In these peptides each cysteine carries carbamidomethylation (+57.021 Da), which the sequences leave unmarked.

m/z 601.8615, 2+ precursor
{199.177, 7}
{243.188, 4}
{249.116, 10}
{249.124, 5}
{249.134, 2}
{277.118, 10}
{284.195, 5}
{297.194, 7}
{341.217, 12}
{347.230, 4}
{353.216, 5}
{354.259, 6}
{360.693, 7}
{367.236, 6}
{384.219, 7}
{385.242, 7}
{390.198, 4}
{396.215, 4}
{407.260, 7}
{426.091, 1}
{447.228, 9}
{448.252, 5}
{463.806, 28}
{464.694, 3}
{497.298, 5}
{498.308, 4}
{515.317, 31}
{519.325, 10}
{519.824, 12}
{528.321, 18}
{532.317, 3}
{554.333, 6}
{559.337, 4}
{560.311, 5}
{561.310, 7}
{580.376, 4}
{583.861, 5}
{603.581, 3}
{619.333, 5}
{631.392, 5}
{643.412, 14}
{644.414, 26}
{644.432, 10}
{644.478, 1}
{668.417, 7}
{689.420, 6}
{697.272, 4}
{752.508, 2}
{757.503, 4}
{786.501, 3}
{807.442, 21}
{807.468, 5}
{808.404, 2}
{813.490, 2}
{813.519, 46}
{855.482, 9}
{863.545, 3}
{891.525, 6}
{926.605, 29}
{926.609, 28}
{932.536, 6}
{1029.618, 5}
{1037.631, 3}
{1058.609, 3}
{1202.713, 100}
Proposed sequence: FELGIKPASLK
Confidence: 99%
Elemental formula: C57H95N13O15 | Precursor mass error: +1.2 ppm | Cleavages seen: 7 of 10 | Protein: Citramalate synthase (BruAb1_0698, Q57E61) | Location: 261-271 | Taxon: Brucella abortus | Precursor neutral mass: 1201.708 Da
What each peak is: 1202.713 is p, 813.519 is y8, 515.317 is y5, 926.605 is y9, 463.806 is y9++, 528.321 is y10++, 643.412 is y6, 519.824 is y10-H2O++ iso1, 277.118 is b2, 519.325 is y10-H2O++, 447.228 is b4, 297.194 is int KPA, 384.219 is b7-H2O++, 407.260 is y8++, 284.195 is int LGI, 249.124 is a2, 560.311 is b5, 347.230 is y3, 390.198 is b3, 1037.631 is y10-H2O, 532.317 is a5

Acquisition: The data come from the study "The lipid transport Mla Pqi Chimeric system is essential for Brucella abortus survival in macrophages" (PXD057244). The sample comes from Brucella abortus. Experimental condition: material: cell lysate; extract: Strep-tag affinity pull-down of MpcA (MagStrep XT beads). Protease for the digest: trypsin. Mass spectrometer used: timsTOF Pro.